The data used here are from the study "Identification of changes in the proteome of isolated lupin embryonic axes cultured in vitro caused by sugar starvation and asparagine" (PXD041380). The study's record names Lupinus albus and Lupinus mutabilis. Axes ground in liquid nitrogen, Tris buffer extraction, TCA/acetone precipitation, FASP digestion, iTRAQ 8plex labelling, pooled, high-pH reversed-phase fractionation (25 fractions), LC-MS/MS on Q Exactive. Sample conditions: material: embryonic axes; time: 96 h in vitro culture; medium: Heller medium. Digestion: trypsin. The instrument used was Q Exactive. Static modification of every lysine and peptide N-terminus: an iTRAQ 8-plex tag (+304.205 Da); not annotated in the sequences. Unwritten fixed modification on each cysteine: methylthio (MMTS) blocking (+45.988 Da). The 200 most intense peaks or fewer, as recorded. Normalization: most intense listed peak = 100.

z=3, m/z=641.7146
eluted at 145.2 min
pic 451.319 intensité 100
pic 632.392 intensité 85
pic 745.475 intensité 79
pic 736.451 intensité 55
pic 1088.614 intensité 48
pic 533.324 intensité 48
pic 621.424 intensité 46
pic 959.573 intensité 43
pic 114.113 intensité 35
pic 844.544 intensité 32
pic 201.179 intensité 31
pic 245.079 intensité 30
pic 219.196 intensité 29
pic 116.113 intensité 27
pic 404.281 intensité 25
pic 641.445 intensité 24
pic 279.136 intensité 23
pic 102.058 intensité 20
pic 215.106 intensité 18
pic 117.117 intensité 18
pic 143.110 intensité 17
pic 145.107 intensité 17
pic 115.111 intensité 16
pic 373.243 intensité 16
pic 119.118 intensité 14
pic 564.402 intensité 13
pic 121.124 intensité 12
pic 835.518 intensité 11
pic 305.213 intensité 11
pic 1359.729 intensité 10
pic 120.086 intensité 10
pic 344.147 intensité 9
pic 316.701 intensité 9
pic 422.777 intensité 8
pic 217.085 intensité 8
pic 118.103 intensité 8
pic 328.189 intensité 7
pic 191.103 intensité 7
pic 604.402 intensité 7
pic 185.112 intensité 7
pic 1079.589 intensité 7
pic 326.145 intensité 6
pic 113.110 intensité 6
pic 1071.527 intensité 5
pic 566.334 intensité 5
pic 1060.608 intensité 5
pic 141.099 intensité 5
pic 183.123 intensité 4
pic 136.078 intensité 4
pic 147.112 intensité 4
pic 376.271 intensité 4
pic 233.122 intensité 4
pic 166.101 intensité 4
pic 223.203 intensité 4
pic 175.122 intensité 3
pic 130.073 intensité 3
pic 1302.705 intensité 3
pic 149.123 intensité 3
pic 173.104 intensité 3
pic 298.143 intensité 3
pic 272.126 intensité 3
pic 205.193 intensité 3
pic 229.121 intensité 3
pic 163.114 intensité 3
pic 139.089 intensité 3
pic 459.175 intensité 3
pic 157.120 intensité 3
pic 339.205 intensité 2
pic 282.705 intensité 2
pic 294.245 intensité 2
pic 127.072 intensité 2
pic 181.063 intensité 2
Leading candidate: VEVLVDEVDGLK
Confidence in the match: 99%
Alternatives: -
Modified residues: only the fixed ones; Monoisotopic mass: 1922.1186 Da; Bond coverage: 11 of 11; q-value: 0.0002; Protein match: Putative strictosidine synthase transcription factor WD40-like family (Lalb_Chr16g0391541, A0A6A4NWD0); Observed mass: 1922.122 Da
Identified fragments:
113.110	reporter
114.113	reporter
115.111	reporter
116.113	reporter
117.117	reporter
118.103	reporter
119.118	reporter
245.079	internal-DE
272.126	internal-VDG
282.705	y2^2
305.213	whole tag
328.189	internal-LVD
344.147	internal-VDE
404.281	b1
451.319	y1
459.175	internal-DEVD
533.324	b2
564.402	y2
604.402	a3
621.424	y3
632.392	b3
736.451	y4
745.475	b4
835.518	y5
844.544	b5
959.573	b6
1079.589	y7
1088.614	b7
1302.705	b9
1359.729	b10